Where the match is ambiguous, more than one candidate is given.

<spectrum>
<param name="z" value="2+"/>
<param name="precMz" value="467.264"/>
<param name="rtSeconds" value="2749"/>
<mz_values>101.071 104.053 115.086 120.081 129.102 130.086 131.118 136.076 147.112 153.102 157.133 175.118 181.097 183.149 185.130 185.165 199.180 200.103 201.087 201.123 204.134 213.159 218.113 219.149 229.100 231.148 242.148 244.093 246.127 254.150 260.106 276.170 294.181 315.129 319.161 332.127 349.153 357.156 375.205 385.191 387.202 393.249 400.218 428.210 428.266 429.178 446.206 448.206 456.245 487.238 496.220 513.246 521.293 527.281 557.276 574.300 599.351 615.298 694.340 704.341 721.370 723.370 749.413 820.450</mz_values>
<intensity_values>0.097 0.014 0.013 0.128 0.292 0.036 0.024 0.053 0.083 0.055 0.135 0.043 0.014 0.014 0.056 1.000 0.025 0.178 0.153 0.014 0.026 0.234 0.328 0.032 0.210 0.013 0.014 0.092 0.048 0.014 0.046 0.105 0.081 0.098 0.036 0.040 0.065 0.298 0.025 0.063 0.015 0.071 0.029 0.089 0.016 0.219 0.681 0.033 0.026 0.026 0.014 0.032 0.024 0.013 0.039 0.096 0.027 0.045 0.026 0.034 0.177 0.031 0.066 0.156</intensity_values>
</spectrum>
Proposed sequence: IVFKPMQA [0.99]
Mods: none
Molecular formula: C44H72N10O10S
Explained intensity: 66%
Peptide ends: one end was not made by the enzyme
Order taken from the database: I1-V2, Q7-A8
Fragment assignments:
y2	218.113
y3	349.153
y4	446.206
y5	574.300
y6	721.370
b2	213.159
y2-H2O	200.103
y2-NH3	201.087
y3-NH3	332.127
y4-NH3	429.178
y5-NH3	557.276
y6-NH3	704.341
a2	185.165
internal PM	229.100
internal MQ	260.106
internal FK	276.170
internal PMQ	357.156
Imm-Q	101.071
Imm-M	104.053
Imm-F	120.081

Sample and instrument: Sample species: Drosophila melanogaster. Proteins were cut into peptides with trypsin. For these measurements the instrument was Q Exactive and fragmentation was done by HCD.